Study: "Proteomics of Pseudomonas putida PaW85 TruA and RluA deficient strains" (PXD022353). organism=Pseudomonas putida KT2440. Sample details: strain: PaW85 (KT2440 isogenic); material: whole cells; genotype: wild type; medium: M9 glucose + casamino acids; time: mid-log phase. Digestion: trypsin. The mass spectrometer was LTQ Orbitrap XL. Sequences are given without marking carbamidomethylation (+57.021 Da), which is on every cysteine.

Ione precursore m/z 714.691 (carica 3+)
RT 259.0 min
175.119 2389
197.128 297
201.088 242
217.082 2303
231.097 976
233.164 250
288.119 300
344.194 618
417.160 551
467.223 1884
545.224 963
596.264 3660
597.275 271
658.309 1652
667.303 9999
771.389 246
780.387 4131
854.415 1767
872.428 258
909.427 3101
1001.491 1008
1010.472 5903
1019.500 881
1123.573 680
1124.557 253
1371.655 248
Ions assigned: {"y1": 175.119, "internal-AE": 201.088, "b2": 217.082, "internal-TE": 231.097, "b3": 288.119, "b4": 417.160, "y3": 467.223, "b5": 545.224, "y4": 596.264, "b6": 658.309, "y5": 667.303, "b7": 771.389, "y6": 780.387, "b8-H2O": 854.415, "b8": 872.428, "y7": 909.427, "b9-H2O": 1001.491, "y8": 1010.472, "b9": 1019.500, "y9": 1123.573, "y11": 1371.655}
Peptide: TDAEQILTFITELAEYER
Conf.: almost certain
Formula: C95H148N22O34; Theoretical neutral mass: 2141.0528 Da; Intensity explained: 96%; Bond coverage: 15 of 17; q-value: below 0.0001; Source protein: Acetyltransferase, GNAT family (PP_3406, Q88HF3)